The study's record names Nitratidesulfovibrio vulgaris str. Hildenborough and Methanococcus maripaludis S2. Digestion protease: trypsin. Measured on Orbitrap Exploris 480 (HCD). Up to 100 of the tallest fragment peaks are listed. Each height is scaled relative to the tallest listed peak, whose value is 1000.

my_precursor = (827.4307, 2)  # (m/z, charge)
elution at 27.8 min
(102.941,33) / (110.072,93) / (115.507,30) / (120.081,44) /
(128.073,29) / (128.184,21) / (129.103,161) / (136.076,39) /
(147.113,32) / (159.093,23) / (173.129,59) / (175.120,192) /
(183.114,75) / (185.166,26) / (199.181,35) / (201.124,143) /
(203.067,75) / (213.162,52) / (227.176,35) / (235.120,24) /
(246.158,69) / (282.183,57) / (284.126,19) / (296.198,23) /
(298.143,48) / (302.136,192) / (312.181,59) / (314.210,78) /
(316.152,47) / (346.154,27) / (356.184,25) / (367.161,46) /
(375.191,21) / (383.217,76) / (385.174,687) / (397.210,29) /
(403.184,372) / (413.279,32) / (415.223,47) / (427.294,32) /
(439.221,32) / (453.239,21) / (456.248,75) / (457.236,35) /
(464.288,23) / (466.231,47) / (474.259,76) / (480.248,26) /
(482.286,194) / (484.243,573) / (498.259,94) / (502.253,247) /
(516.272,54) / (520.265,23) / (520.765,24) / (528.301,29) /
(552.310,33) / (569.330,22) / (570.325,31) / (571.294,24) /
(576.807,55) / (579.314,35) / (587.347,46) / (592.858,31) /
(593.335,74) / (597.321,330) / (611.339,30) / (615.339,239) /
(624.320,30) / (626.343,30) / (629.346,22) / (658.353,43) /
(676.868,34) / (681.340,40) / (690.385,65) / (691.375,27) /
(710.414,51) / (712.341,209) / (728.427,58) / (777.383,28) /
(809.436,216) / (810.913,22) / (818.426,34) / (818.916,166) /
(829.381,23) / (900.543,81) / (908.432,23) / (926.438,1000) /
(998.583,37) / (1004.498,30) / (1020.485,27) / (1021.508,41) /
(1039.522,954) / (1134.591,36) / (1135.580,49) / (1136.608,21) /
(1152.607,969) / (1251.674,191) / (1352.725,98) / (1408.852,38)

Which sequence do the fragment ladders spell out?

Converting the precursor at m/z 827.4307 (2+) to neutral mass gives 1652.847 Da.

y series, reading in from the C-terminus, initial value water plus a proton (19.018):
y1 175.120: +156.102 = R
y2 312.181: +137.061 = H
y3 383.217: +71.036 = A
y4 482.286: +99.069 = V
y6 712.341: +230.055 = maybe D + D
y8 926.438: +214.097 = maybe D + V; order not shown
y9 1039.522: +113.084 = L/I
y10 1152.607: +113.085 = L/I
y11 1251.674: +99.067 = V
y12 1352.725: +101.051 = T
Beyond the last y ion, up to the whole peptide (MH+): 301.13 = residues left unassigned

b ions read from the N-terminal end; the starting point is a proton (1.007):
b2 203.067: +202.060 = maybe A + M, or C + V, or D + S; order not shown
b3 302.136: +99.069 = V
b4 403.184: +101.048 = T
b5 502.253: +99.069 = V
b6 615.339: +113.086 = L/I
b7 728.427: +113.088 = L/I

From these steps alone: <gap 202.060>VTVLL<gap 214.097><gap 230.055>VAHR. I and L are not distinguished.

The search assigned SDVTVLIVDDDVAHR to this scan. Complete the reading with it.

Gap 202.060 -> SD (202.059)
Gap 214.097 -> VD (214.095)
Gap 230.055 -> DD (230.054)
The peptide's calculated mass is 1652.837 Da.

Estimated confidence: high
Peak identities:
  110.072 H immonium
  173.129 internal VT-CO
  175.120 y1
  183.114 internal VT-H2O
  185.166 internal VL-CO
  199.181 internal LI-CO
  201.124 internal VT
  203.067 b2
  213.162 internal VL
  227.176 internal LI
  284.126 b3-H2O
  296.198 internal TVL-H2O
  298.143 internal DVT-H2O
  302.136 b3
  312.181 y2
  314.210 internal TVL
  316.152 internal DVT
  375.191 a4
  383.217 y3
  385.174 b4-H2O
  403.184 b4
  413.279 internal VTVL
  415.223 internal DVTV
  427.294 internal TVLI
  474.259 a5
  482.286 y4
  484.243 b5-H2O
  502.253 b5
  520.265 y9++
  520.765 y9++ isotope
  576.807 y10++
  587.347 a6
  615.339 b6
  626.343 y11++
  676.868 y12++
  710.414 b7-H2O
  712.341 y6
  728.427 b7
  818.426 parent-H2O++
  818.916 parent-NH3++
  908.432 y8-H2O
  926.438 y8
  1021.508 y9-H2O
  1039.522 y9
  1134.591 y10-H2O
  1135.580 y10-NH3
  1152.607 y10
  1251.674 y11
  1352.725 y12